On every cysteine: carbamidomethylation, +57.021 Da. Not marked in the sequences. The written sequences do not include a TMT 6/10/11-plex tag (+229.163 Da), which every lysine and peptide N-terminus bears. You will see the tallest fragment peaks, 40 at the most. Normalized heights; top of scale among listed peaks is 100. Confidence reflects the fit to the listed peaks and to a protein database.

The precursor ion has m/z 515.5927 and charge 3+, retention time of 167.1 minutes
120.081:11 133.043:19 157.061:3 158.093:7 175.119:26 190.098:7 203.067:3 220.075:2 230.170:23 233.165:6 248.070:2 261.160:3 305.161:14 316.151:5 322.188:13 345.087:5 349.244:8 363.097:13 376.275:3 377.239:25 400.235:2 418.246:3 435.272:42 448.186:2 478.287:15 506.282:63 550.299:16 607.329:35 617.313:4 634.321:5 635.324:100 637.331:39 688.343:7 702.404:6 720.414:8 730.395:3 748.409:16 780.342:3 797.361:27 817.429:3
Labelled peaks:
ion	m/z
y1	175.12
y2	322.19
y3	435.27
y4	550.30
y5	637.33
y6	797.36
b1	377.24
b2	506.28
b3	635.32
b4	748.41
y1-NH3	158.09
y2-NH3	305.16
y3-NH3	418.25
y6-NH3	780.34
b3-H2O	617.31
b4-H2O	730.40
a1	349.24
a2	478.29
a3	607.33
a4	720.41
int SD	203.07
int CS-CO	220.08
int LF-CO	233.17
int CS	248.07
int LF	261.16
int SDL	316.15
int CSD-H2O	345.09
int CSD	363.10
immonium F	120.08
immonium C(cam)	133.04
whole tag	230.17
Assignment: FEELCSDLFR
Estimated probability: 99%
Modifications: only the fixed ones | Elemental formula: C66[13C]4H106N15[15N]O21S | Precursor error: +1.2 ppm | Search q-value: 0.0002 | Order not shown by the fragments: none

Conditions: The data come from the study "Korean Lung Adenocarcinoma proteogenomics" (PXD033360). The sample was taken from Homo sapiens. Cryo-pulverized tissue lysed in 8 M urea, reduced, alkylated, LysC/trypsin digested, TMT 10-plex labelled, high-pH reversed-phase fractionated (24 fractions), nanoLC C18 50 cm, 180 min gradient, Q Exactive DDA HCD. Sample details: material: lung tissue; clinical group: never-smoker lung adenocarcinoma without EGFR or ALK alteration; extract: tryptic peptides, high-pH reversed-phase fraction, global proteome; fraction: 16. Cleavage enzyme: trypsin. Instrument: Q Exactive; fragmentation: HCD.